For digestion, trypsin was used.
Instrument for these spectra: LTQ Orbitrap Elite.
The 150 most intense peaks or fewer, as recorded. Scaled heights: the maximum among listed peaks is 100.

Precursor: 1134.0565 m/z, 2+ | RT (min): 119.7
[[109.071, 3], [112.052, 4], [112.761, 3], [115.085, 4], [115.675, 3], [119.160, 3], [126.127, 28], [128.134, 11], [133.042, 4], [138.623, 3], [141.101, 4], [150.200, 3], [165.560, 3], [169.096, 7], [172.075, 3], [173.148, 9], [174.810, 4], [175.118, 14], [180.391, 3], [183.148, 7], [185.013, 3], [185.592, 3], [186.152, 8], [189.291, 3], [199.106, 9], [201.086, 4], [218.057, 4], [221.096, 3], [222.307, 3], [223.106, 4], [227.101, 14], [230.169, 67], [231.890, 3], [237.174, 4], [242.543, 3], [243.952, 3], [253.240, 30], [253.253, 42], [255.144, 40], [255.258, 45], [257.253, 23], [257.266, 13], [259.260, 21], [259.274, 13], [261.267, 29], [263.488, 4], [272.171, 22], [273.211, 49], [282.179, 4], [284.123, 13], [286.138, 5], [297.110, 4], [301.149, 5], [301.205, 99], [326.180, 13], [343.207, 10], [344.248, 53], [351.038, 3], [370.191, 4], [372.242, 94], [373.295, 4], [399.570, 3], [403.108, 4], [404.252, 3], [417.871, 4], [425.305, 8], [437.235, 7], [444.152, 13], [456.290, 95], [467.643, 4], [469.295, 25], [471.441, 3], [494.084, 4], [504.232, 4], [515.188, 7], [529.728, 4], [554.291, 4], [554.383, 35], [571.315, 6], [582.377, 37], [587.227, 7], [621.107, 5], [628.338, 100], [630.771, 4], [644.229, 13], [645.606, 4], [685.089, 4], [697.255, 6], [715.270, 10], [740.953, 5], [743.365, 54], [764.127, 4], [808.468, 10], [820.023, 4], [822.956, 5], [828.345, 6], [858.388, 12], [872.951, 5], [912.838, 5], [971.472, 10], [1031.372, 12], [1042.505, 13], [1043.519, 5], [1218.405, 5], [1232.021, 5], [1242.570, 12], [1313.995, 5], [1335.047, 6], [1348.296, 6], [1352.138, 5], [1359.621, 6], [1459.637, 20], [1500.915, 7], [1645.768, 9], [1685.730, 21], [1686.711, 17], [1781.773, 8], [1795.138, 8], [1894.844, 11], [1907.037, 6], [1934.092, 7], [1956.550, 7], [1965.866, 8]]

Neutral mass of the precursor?
Using (m/z − 1.00728) × 2, the mass is 2266.098 Da.

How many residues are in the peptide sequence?
20 residues long.

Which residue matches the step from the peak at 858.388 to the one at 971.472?
Delta = 113.084; match: leucine or isoleucine (L/I) (residue mass 113.084).

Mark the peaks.
628.34 y6, 301.21 b1, 456.29 y4, 372.24 b2, 230.17 cleaved tag, 743.37 y7, 344.25 a2, 273.21 a1, 255.14 y2-NH3, 582.38 b4, 554.38 a4, 126.13 reporter, 469.30 b3, 272.17 y2, 1685.73 y16, 1459.64 y14, 175.12 y1, 227.10 int(PE), 326.18 y3-NH3, 644.23 int(PEGC(+57.02)AE), 284.12 int(PEG), 1042.51 y10, 444.15 int(PEGC(+57.02)), 858.39 y8, 128.13 reporter, 343.21 y3, 808.47 b6, 971.47 y9, 199.11 int(PE-CO), 169.10 int(AP), 515.19 int(PEGC(+57.02)A), 437.24 int(PLPE), 571.32 y5, 286.14 int(GDI), 201.09 int(AE), 141.10 int(AP-CO), 403.11 int(DN(+0.98)GD), 282.18 int(APL), 554.29 y5-NH3, 133.04 immonium C(cam), 218.06 int(GC(+57.02))

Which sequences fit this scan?
(+229.16)-AAPLPEGC(+57.02)AEAIDN(+0.98)GDIAPR 0.99

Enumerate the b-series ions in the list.
b1, b2, b3, b4 and b6.

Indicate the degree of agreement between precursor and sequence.
theoretical_mz=1134.0624; error=-5.2 ppm.

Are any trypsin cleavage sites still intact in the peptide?
There are none.

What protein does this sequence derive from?
Elongation factor 2 (MGAL_10B026869, A0A8B6EYD8), residues 590 to 609.